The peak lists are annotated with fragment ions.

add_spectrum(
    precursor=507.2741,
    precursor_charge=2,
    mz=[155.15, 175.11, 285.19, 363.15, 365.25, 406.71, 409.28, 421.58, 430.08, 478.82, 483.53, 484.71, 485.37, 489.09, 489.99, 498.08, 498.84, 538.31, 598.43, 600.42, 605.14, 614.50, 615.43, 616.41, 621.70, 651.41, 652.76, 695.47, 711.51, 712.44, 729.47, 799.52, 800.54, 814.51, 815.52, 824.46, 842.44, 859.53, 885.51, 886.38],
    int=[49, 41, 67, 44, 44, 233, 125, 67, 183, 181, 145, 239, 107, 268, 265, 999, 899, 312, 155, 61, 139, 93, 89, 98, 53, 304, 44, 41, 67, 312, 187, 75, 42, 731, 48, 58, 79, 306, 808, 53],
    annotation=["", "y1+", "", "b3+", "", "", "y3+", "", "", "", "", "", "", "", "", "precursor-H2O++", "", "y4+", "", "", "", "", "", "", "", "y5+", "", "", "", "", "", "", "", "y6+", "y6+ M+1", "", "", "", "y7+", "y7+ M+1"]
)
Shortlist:
#1 KAYLESFR: 99%
Calculated mass: 1012.5342 Da
Backbone bonds with an ion: 6 of 7
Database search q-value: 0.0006
Taxon: Staphylococcus aureus

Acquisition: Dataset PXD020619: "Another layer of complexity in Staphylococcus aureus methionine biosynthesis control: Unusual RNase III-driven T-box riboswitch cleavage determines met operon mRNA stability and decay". Derived from Staphylococcus aureus subsp. aureus str. Newman. The sample: strain: Newman; material: cells; medium: chemically defined medium without methionine; treatment: methionine addition after methionine deprivation; dose: 10 mM methionine. Proteolysis was carried out with trypsin. Fragment tolerance: 0.5 m/z.